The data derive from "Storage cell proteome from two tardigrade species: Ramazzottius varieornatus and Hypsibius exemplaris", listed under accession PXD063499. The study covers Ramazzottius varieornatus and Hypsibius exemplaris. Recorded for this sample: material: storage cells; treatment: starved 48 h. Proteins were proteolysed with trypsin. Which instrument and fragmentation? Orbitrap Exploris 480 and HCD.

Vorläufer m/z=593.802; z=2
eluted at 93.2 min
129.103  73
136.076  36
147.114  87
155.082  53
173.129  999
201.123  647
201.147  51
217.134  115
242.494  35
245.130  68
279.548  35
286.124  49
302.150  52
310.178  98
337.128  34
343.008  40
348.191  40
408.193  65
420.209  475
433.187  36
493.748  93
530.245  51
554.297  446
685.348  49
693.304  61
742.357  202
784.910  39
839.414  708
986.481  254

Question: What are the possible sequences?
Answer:
#1 TVFPGMPFYK (confident, 99%)

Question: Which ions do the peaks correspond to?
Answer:
mz,ion
173.129,a2
839.414,y7
201.123,b2
420.209,y7++
554.297,y4
986.481,y8
742.357,y6
217.134,int(FP-CO)
310.178,y2
493.748,y8++
147.114,y1
129.103,y1-H2O
245.130,int(FP)
408.193,int(PFY)
693.304,int(PGMPFY)
155.082,int(PG)
302.150,int(FPG)
530.245,int(PGMPF)
685.348,y5
286.124,int(PGM)
348.191,b3
136.076,Y immonium
433.187,int(FPGM)